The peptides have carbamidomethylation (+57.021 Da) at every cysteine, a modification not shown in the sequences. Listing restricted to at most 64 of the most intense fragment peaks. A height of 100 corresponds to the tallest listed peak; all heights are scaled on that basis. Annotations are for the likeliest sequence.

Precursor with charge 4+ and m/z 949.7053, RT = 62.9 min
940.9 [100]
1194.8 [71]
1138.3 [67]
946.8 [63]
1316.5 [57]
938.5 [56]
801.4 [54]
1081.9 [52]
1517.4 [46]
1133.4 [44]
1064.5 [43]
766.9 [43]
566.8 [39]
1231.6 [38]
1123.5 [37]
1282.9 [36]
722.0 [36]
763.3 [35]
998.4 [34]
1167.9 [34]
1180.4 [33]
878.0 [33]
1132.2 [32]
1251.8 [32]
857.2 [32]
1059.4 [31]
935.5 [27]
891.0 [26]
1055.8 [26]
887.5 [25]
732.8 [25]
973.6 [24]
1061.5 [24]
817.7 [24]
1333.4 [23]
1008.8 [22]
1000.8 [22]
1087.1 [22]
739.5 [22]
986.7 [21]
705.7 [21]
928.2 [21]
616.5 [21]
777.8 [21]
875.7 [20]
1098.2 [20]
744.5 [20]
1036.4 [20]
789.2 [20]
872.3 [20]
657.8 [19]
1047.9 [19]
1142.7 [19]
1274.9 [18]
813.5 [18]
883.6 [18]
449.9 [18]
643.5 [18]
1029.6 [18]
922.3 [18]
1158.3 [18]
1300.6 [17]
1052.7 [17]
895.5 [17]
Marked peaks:
763.3,y6
1064.5,y9
1167.9,y20++
1282.9,y22++
801.4,b7
449.9,b8++
1061.5,b9
566.8,b10++
1231.6,b11
616.5,b11++
766.9,b14++
1138.3,b20++
1194.8,b21++
1251.8,b22++
1316.5,b23++
878.0,b23+++
1517.4,b27++
1081.9,b19++ or b29+++
Assignment: RPSANCDPYAVTEALVRTCILNETGDEPIEYKN
Match probability: 90%
Lower-ranked matches: none
Modifications: only the fixed ones; Intensity explained: 38%; Bonds covered: 13 of 32; Protein match: Glutamine synthetase (GLUL, A0A6J0TCX9)

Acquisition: Material from Pogona vitticeps was analysed. Enzyme used for proteolysis: trypsin. For these measurements the instrument was Orbitrap Fusion Lumos. Fragment tolerance: 0.5 m/z.